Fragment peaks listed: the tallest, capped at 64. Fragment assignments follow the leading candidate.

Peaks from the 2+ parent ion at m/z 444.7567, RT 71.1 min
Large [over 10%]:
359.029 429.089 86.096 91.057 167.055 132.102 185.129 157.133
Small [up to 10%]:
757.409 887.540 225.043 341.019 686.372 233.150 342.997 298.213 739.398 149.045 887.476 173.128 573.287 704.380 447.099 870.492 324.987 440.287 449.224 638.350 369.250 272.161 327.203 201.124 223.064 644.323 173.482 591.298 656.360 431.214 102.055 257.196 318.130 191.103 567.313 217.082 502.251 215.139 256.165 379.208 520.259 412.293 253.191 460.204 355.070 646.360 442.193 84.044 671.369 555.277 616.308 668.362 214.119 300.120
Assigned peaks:
E-H2O immonium: 84.044
L/I immonium: 86.096
E immonium: 102.055
y(1): 132.102
a(2): 157.133
b(2): 185.129
y(2)-H2O: 215.139
y(2): 233.150
internal-IAA: 256.165
b(3): 298.213
internal-SET-H2O: 300.120
internal-SET: 318.130
b(4): 369.250
a(5): 412.293
y(4)-H2O: 431.214
b(5): 440.287
y(4): 449.224
y(5)-H2O: 502.251
y(5): 520.259
y(6)-H2O: 573.287
y(6): 591.298
b(7)-H2O: 638.350
b(7): 656.360
y(7)-H2O: 686.372
y(7): 704.380
b(8)-H2O: 739.398
b(8): 757.409
Top candidate: ALIAASETL
Certainty: 99%
Modified residues: none; Chemical formula: C39H69N9O14; Monoisotopic mass: 887.4964 Da; Error: +2.8 ppm; Backbone bonds with an ion: 6 of 8; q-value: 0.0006

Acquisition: The sample material stems from Homo sapiens. Recorded for this sample: run type: fraction series; strain: SK-N-MC expressing HLA-A*02:01; material: cells; health: Ewing sarcoma; treatment: untreated; extract: HLA class I peptides (bb7.2 immunoprecipitation); fraction: 10. These peptides were analyzed without prior protease digestion. MS/MS acquired on Orbitrap Fusion.